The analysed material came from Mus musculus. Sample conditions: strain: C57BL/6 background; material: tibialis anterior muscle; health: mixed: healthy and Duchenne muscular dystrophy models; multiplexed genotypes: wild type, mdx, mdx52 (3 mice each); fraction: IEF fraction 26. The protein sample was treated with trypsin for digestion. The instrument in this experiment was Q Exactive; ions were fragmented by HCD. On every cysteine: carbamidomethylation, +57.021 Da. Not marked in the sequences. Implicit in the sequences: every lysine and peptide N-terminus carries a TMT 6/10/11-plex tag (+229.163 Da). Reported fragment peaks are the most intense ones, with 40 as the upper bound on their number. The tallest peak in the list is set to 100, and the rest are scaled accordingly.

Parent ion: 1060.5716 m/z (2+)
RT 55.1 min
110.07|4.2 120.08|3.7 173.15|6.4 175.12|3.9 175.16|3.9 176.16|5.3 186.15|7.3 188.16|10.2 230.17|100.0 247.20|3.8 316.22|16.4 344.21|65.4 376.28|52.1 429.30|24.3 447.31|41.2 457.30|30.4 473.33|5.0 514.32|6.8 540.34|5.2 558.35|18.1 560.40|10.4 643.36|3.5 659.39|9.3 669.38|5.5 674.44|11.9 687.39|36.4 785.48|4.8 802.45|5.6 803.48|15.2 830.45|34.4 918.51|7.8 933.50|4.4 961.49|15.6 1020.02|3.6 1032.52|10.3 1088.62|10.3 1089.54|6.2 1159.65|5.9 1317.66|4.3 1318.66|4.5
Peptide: NLTEE(+14.02)MAGLDENIAK
Estimated confidence: probable, 90%
Alternatives: none
Precursor error: +2.3 ppm
Share of listed intensity explained: 89%
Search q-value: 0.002
Measured neutral mass: 2119.129 Da
Order not shown by the fragments: none
Annotation: 230.17 is tag ion, 316.22 is a1, 344.21 is b1, 376.28 is y1, 429.30 is a2, 447.31 is y2, 457.30 is b2, 540.34 is b3-H2O, 558.35 is b3, 560.40 is y3, 659.39 is a4, 669.38 is b4-H2O, 674.44 is y4, 687.39 is b4, 785.48 is y5-H2O, 802.45 is a5, 803.48 is y5, 830.45 is b5, 918.51 is y6, 933.50 is a6, 961.49 is b6, 1032.52 is b7, 1088.62 is y8, 1089.54 is b8, 1159.65 is y9, 1317.66 is b10, 1318.66 is b10 13C